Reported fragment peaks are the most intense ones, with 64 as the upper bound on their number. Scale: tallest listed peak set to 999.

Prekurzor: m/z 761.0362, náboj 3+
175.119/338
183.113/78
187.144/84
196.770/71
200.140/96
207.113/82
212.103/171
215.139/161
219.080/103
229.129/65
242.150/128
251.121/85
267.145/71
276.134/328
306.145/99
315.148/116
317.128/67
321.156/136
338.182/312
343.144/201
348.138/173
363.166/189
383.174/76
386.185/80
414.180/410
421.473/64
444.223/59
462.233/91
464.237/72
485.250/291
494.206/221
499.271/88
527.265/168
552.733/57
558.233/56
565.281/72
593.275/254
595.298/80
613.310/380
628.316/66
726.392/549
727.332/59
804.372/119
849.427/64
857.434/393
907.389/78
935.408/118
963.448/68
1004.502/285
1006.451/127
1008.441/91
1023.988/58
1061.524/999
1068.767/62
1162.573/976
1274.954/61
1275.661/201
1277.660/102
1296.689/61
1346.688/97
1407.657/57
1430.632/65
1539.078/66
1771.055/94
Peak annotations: y1 = 175.119, y2 = 338.182, y3 = 485.250, y4 = 613.310, y5 = 726.392, y6 = 857.434, y7 = 1004.502, y8 = 1061.524, y9 = 1162.573, y10 = 1275.661, y11 = 1346.688, b2 = 219.080, b4 = 494.206, b5 = 593.275, b8 = 804.372, b9 = 935.408, b10 = 1006.451, y2-17 = 321.156, y4-18 = 595.298, b3-18 = 348.138, a5 = 565.281, internal IT-28 = 187.144, internal PGG = 212.103, internal IT = 215.139, internal LQ = 242.150, internal FQ = 276.134, internal TGF = 306.145, internal GGMA = 317.128, internal PGGM = 343.144, internal SFQ = 363.166, internal PGGMA = 414.180, internal SFQV = 462.233, internal PGGMAI = 527.265
Hits: {"MSFQVPGGMAITGFMLQFYR": "confident"}
Error: -1.1 ppm
Backbone bonds with an ion: 15 of 19
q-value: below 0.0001
Organism: Dicentrarchus labrax
Measured neutral mass: 2280.087 Da
Residues the ladder does not order: M1-S2, F3-Q4, P6-G8

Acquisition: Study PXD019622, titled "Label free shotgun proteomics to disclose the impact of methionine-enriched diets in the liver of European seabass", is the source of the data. organism=Dicentrarchus labrax. Protease: trypsin. Instrument = Q Exactive.